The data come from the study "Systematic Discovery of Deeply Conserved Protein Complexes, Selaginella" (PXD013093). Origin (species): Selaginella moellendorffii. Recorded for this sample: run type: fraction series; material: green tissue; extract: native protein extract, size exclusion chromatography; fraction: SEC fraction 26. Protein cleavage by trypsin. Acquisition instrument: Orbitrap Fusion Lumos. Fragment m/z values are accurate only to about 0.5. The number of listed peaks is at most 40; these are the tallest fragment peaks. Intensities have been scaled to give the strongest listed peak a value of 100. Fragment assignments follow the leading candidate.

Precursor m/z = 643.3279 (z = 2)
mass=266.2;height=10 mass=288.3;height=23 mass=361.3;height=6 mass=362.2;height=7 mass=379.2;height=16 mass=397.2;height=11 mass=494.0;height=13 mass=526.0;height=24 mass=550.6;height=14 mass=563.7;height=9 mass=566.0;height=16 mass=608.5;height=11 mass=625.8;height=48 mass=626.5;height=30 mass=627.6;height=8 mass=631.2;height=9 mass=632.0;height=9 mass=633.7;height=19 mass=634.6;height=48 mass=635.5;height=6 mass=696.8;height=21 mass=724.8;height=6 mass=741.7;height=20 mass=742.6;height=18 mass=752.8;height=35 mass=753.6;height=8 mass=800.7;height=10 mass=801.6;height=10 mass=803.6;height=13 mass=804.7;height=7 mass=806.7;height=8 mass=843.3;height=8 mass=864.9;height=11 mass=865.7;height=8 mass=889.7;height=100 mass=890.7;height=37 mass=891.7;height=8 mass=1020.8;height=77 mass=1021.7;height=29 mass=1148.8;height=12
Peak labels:
ion	m/z
y6	608.5
y7²⁺ +L	361.3
y9 +PA	889.7
y10 +M	1020.8
y11 +Q	1148.8
b2 +HQ	266.2
b3 +M	397.2
b3-H2O	379.2
b8-NH3	803.6
precursor-H2O²⁺	634.6
b8-NH3+i	804.7
y9+i	890.7
y10+i	1021.7
Ranked matches:
1. HQMPALAAAGYR - 0.99
Modifications: none | Calculated monoisotopic mass: 1284.6397 Da | Matched intensity: 48% | Backbone bonds with an ion: 5 of 11 | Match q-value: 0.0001